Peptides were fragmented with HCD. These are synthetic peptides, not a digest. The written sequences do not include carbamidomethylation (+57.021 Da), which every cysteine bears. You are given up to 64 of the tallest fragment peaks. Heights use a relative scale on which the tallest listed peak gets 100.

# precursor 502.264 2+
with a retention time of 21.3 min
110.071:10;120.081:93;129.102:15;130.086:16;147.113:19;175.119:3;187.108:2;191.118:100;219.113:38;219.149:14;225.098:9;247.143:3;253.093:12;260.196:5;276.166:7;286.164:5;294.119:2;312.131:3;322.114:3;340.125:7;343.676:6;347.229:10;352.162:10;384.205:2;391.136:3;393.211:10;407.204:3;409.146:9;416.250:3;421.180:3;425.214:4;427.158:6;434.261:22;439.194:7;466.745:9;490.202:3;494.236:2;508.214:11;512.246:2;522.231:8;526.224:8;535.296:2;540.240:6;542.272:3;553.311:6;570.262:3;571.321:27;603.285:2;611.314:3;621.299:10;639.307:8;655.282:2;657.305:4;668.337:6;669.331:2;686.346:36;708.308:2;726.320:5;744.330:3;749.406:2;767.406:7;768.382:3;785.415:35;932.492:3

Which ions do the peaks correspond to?
147.11 = y1 +K, 260.20 = y2 +L, 347.23 = y3 +S, 434.26 = y4 +S, 571.32 = y5 +H, 286.16 = y5^2, 686.35 = y6 +D, 343.68 = y6^2, 785.42 = y7 +V, 393.21 = y7^2, 466.75 = y8^2 +F, 219.11 = b2 +AF, 570.26 = b5 +VDH, 657.31 = b6 +S, 744.33 = b7 +S, 129.10 = y1-H2O, 130.09 = y1-NH3, 416.25 = y4-H2O, 553.31 = y5-H2O, 668.34 = y6-H2O, 767.41 = y7-H2O, 768.38 = y7-NH3, 384.21 = y7-H2O^2, 726.32 = b7-H2O, 191.12 = a2, 542.27 = a5, 219.15 = internal FV-CO, 225.10 = internal HS, 247.14 = internal FV, 253.09 = internal DH, 294.12 = internal HSS-H2O, 312.13 = internal HSS, 322.11 = internal DHS-H2O, 340.13 = internal DHS, 352.16 = internal VDH, 425.21 = internal HSSL, 427.16 = internal DHSS, 439.19 = internal VDHS, 110.07 = Imm-H, 120.08 = Imm-F

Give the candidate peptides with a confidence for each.
AFVDHSSLK
ID confidence: high, 99%

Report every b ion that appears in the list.
b2, b5, b6 and b7.

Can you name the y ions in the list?
y1, y2, y3, y4, y5, y6, y7 and y8.

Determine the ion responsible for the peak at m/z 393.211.
Assignment for m/z 393.211: y7^2, i.e. the last 7 residues (VDHSSLK), charge 2+.